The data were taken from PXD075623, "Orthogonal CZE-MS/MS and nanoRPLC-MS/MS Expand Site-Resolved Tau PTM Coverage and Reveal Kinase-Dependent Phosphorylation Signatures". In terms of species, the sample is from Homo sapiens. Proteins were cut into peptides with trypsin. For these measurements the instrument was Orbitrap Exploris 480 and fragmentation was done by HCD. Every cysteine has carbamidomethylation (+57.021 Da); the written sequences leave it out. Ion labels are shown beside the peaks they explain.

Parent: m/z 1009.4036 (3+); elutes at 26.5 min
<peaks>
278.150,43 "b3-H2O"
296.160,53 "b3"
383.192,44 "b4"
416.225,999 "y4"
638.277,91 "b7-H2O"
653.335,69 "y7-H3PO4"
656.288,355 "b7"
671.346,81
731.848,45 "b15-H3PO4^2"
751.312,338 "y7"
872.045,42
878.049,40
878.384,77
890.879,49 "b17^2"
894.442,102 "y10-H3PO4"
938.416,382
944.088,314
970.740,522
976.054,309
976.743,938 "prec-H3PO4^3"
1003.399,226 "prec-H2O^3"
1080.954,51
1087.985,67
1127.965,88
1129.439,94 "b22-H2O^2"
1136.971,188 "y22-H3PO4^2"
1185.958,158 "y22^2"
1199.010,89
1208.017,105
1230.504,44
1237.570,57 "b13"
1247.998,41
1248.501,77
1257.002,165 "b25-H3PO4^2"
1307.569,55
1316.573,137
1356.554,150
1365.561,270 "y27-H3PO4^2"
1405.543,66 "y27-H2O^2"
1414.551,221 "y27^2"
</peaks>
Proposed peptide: TPPSSGEPPKSGDRS[Phospho]GYSS[Phospho]PGSPGT[Phospho]PGSR
Chance of being right: 40%
Runners-up: TPPSSGEPPKSGDRS[Phospho]GYS[Phospho]SPGSPGT[Phospho]PGSR, 20%; TPPSSGEPPKSGDRSGYS[Phospho]S[Phospho]PGSPGT[Phospho]PGSR, 10%; TPPSSGEPPKSGDRSGY[Phospho]S[Phospho]SPGSPGT[Phospho]PGSR, 5%
Too few site-determining ions to place the modification firmly.
Neutral mass: 3025.189 Da